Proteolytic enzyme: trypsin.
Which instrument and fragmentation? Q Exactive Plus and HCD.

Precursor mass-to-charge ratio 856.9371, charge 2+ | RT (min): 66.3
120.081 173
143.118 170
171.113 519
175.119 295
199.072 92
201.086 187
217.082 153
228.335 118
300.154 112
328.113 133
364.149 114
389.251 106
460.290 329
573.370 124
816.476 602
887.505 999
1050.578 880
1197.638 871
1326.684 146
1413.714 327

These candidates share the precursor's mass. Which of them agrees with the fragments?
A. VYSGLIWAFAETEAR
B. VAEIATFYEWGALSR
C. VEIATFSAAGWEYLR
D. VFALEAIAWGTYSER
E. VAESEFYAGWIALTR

Candidate E, VAESEFYAGWIALTR. Series b and y, matched ions: 1 for A, 4 for B, 1 for C, 1 for D and 12 for E.

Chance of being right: 99%
Interpreted peaks:
y1+: 175.12
y3+: 389.25
y4+: 460.29
y5+: 573.37
y7+: 816.48
y8+: 887.51
y9+: 1050.58
y10+: 1197.64
y11+: 1326.68
y12+: 1413.71
b2+: 171.11
b3+: 300.15
a2+: 143.12
int(ES-H2O): 199.07
int(AE): 201.09
int(ES): 217.08
int(SEF): 364.15
imm. F: 120.08